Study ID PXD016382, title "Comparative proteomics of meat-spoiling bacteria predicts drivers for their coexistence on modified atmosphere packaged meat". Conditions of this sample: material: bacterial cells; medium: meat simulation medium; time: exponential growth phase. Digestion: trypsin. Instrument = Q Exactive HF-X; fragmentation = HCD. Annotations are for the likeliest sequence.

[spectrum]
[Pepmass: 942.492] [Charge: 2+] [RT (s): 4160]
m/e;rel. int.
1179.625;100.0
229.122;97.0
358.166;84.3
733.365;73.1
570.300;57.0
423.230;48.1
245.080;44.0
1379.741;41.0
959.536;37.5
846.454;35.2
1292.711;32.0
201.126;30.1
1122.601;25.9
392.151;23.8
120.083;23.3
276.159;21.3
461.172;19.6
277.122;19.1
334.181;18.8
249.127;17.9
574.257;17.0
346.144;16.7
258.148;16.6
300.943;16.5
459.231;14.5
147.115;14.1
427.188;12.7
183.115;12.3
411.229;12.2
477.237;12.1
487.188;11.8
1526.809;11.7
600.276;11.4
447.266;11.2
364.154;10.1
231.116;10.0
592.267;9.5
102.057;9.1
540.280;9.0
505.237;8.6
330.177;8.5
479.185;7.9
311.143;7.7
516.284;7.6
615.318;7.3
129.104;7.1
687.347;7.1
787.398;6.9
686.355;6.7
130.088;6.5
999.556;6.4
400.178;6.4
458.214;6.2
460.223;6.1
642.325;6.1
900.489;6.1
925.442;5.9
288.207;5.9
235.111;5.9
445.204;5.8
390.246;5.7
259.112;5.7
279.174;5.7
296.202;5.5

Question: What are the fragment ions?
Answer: 147.115 (y1); 276.159 (y2); 423.230 (y3); 570.300 (y4); 733.365 (y5); 846.454 (y6); 959.536 (y7); 1122.601 (y8); 1179.625 (y9); 1292.711 (y10); 1379.741 (y11); 1526.809 (y12); 229.122 (b2); 358.166 (b3); 505.237 (b4); 592.267 (b5); 925.442 (b8); 129.104 (y1-H2O); 130.088 (y1-NH3); 258.148 (y2-H2O); 574.257 (b5-H2O); 687.347 (b6-H2O); 201.126 (a2); 477.237 (a4); 235.111 (internal FS); 245.080 (internal DE); 249.127 (internal EF-CO); 259.112 (internal EF-H2O); 277.122 (internal EF); 311.143 (internal YF); 334.181 (internal LGY); 346.144 (internal EFS-H2O); 364.154 (internal EFS); 390.246 (internal YLI); 392.151 (internal DEF); 447.266 (internal LGYL); 458.214 (internal YFF); 479.185 (internal DEFS); 102.057 (imm(E)); 120.083 (imm(F))

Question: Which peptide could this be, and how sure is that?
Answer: LDEFSLGYLIYFFEK, probability 99%